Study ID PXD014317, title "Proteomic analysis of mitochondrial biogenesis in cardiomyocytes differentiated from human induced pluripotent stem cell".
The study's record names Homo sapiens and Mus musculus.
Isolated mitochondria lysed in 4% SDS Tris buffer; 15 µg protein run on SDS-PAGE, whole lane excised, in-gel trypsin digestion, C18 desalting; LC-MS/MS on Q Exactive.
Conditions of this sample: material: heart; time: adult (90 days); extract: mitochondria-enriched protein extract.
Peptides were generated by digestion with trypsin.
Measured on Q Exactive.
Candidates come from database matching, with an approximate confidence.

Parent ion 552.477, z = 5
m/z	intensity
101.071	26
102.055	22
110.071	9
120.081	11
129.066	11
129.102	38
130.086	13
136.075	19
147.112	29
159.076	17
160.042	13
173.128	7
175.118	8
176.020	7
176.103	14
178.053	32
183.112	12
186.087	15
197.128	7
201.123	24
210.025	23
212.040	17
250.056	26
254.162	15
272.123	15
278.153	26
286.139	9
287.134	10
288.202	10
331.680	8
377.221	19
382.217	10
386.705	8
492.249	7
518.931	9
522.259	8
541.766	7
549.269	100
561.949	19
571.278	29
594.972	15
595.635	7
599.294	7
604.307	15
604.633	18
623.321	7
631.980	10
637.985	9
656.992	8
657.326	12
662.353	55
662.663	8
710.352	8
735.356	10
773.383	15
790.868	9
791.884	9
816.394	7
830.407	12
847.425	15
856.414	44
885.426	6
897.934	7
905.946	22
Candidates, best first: {"RPQPSGSKEDKDGSLEVTGQLGDVMK": 0.99}
Modifications: none; Elemental formula: C114H192N34O43S; Calculated monoisotopic mass: 2757.3603 Da; Intensity explained: 68%; Bonds covered: 17 of 25; Source protein: Lon protease homolog, mitochondrial (Lonp1, Q8CGK3); Organism: Mus musculus; Observed mass: 2757.349 Da; Residues the ladder does not order: R1-P2, P4-G6, K8-D10, K11-S14
Fragment assignments:
101.071	26	Imm-Q
102.055	22	Imm-E
110.071	9	?
120.081	11	?
129.066	11	?
129.102	38	y1-H2O
130.086	13	y1-NH3
136.075	19	?
147.112	29	y1
159.076	17	int. TG
160.042	13	?
173.128	7	int. SL-CO
175.118	8	?
176.020	7	?
176.103	14	?
178.053	32	?
183.112	12	int. SL-H2O
186.087	15	int. GQ
197.128	7	?
201.123	24	int. SL
210.025	23	?
212.040	17	?
250.056	26	?
254.162	15	b2
272.123	15	int. GDV
278.153	26	y2
286.139	9	int. LGD
287.134	10	int. TGQ
288.202	10	?
331.680	8	y6^2
377.221	19	y3
382.217	10	b3
386.705	8	y7-H2O^2
492.249	7	y4
518.931	9	?
522.259	8	?
541.766	7	b10^2
549.269	100	y5
561.949	19	?
571.278	29	b16^3
594.972	15	?
595.635	7	?
599.294	7	?
604.307	15	b17^3
604.633	18	?
623.321	7	b6
631.980	10	?
637.985	9	b18^3
656.992	8	b19^3
657.326	12	b19^3 iso1
662.353	55	y6
662.663	8	?
710.352	8	b7
735.356	10	b14^2
773.383	15	y7-NH3
790.868	9	?
791.884	9	b15^2
816.394	7	?
830.407	12	y8-NH3
847.425	15	y8
856.414	44	b16^2
885.426	6	?
897.934	7	?
905.946	22	b17^2